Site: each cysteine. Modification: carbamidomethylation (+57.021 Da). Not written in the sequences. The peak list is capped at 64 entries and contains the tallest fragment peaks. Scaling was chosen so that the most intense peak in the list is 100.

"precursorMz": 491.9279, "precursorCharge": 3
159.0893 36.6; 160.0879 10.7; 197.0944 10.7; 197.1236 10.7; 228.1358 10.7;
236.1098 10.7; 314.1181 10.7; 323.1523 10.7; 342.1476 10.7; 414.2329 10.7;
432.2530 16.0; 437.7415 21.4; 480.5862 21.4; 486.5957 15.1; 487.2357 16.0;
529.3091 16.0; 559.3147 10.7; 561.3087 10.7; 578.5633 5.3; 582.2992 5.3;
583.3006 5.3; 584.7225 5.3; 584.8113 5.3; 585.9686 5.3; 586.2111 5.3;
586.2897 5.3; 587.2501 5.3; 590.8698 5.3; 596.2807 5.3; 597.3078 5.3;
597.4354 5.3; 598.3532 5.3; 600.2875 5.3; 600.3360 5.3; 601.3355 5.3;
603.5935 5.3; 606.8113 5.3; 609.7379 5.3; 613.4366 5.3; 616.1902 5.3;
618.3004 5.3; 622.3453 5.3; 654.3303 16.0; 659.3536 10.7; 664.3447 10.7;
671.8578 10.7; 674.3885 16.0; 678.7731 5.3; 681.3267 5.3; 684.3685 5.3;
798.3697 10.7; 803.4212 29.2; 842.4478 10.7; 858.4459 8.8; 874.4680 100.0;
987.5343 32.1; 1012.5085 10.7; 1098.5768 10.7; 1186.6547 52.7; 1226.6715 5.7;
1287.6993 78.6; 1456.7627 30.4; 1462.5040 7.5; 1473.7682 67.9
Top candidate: WTAQIAELEKER
Posterior probability: 99%
Mods: none
Calculated monoisotopic mass: 1472.7623 Da
Bond coverage: 8 of 11
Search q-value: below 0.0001
Protein's organism: Sus scrofa
Precursor neutral mass: 1472.762 Da
Order taken from the database: A3-Q4, K10-R12
Fragment annotation:
- immonium W, 159.0893
- y3+, 432.2530
- y7++, 437.7415
- b4+, 487.2357
- y4+, 561.3087
- b5-H2O+, 582.2992
- b5-NH3+, 583.3006
- y10-H2O++, 584.8113
- b6-NH3+, 654.3303
- y5+, 674.3885
- y6+, 803.4212
- y7+, 874.4680
- y8+, 987.5343
- y9-NH3+, 1098.5768
- y10+, 1186.6547
- y11+, 1287.6993

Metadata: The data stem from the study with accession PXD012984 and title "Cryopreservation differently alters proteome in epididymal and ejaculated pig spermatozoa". Organism(s): Sus scrofa domesticus. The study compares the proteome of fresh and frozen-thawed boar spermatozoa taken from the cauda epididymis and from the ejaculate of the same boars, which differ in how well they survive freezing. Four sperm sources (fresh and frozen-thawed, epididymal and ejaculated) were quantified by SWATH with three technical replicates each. Sample details: material: spermatozoa. The peptides come from proteins digested with trypsin. Spectra were acquired on TripleTOF 5600.